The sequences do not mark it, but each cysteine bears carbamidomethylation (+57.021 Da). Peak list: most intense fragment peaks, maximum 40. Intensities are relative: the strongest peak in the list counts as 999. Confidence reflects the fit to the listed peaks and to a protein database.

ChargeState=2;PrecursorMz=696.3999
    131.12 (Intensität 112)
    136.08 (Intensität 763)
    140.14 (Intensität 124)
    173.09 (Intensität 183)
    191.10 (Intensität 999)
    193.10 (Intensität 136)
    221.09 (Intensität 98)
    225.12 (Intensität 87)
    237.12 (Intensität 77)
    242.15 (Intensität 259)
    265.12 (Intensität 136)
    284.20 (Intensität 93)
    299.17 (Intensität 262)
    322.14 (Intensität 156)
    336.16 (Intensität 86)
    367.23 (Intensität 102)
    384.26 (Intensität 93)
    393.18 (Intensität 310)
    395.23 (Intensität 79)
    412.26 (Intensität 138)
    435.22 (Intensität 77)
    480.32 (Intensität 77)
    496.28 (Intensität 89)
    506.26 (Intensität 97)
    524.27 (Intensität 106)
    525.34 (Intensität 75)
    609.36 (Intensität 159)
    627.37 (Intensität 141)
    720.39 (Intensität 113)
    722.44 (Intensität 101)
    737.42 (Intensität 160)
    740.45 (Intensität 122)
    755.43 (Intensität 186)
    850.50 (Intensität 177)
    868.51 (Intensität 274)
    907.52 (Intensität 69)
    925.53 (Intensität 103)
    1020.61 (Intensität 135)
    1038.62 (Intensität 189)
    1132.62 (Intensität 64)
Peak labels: {"191.10": "y2 +TA", "524.27": "y5 +LGY", "242.15": "b2 +LQ", "299.17": "b3 +G", "412.26": "b4 +L", "525.34": "b5 +L", "755.43": "b7 +ET", "868.51": "b8 +L", "1038.62": "b10 +LG", "173.09": "y2-H2O", "336.16": "y3-H2O", "393.18": "y4-H2O", "506.26": "y5-H2O", "720.39": "y7-H2O", "1132.62": "y11-H2O", "225.12": "b2-NH3", "395.23": "b4-NH3", "737.42": "b7-H2O", "850.50": "b8-H2O", "1020.61": "b10-H2O", "384.26": "a4", "193.10": "internal GY-CO", "221.09": "internal GY", "237.12": "internal YT-CO", "265.12": "internal YT", "284.20": "internal GLL", "322.14": "internal GYT", "435.22": "internal LGYT", "136.08": "Imm-Y"}
Suggested sequence: LQGLLETLLGYTA, probability 0.90
Chemical formula: C64H106N14O20; Precursor mass error: +10.4 ppm; Share of listed intensity explained: 82%; Backbone bonds with an ion: 8 of 12; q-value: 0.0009; From protein: Protein tweety homolog 3 (TTYH3, Q9C0H2)

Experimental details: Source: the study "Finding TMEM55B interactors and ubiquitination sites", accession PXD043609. The specimen is from Homo sapiens. The digesting enzyme was trypsin. Acquired on Orbitrap Fusion Lumos with HCD.